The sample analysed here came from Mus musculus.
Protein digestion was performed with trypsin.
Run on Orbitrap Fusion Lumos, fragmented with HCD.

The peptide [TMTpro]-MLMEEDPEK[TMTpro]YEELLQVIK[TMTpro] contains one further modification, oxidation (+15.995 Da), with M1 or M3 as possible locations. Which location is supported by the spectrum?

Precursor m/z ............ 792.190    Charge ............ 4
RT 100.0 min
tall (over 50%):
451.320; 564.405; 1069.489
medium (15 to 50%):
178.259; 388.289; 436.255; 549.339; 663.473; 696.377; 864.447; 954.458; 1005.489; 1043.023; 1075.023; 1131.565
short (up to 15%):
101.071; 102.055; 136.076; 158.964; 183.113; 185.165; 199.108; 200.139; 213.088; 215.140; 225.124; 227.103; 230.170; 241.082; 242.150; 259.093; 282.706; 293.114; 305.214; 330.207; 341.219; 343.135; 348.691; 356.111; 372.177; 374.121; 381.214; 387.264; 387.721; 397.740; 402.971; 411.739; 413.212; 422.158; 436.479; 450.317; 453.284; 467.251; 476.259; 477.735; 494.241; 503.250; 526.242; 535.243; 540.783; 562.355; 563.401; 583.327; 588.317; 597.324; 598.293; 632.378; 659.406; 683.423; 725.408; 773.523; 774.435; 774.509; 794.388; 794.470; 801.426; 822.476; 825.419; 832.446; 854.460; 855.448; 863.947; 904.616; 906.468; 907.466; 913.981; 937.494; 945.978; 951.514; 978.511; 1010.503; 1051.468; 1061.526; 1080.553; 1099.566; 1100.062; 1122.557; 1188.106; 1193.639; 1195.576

Fits M3, not M1: b1 at 436.255 and b2 at 549.339. Result: site M3, [TMTpro]-MLM[Oxidation]EEDPEK[TMTpro]YEELLQVIK[TMTpro].

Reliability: confident, 99%
Assignments: imm(Q) = 101.071, imm(E) = 102.055, imm(Y) = 136.076, PE-CO internal = 199.108, DP internal = 213.088, PE internal = 227.103, EE-H2O internal = 241.082, LQ internal = 242.150, EE internal = 259.093, y2++ = 282.706, YE internal = 293.114, cleaved tag = 305.214, LQV internal = 341.219, EED-H2O internal = 356.111, EEL internal = 372.177, EED internal = 374.121, YEE internal = 422.158, b1 = 436.255, y1 = 451.320, YEEL internal = 535.243, b2 = 549.339, EK[TMTpro] internal = 562.355, y2 = 564.405, b3-CH4SO = 632.378, PEK[TMTpro] internal = 659.406, y3 = 663.473, b3 = 696.377, y4-H2O = 773.523, DPEK[TMTpro] internal = 774.435, y4-NH3 = 774.509, b4 = 825.419, EK[TMTpro]YE internal = 854.460, b9-H2O++ = 855.448, b9++ = 864.447, y5 = 904.616, b10++ = 945.978, PEK[TMTpro]YE internal = 951.514, b5 = 954.458, b6-CH4SO = 1005.489, b11++ = 1010.503, b6-H2O = 1051.468, b6 = 1069.489, b12++ = 1075.023, PEK[TMTpro]YEE internal = 1080.553, b13-H2O++ = 1122.557, b13++ = 1131.565, b14++ = 1188.106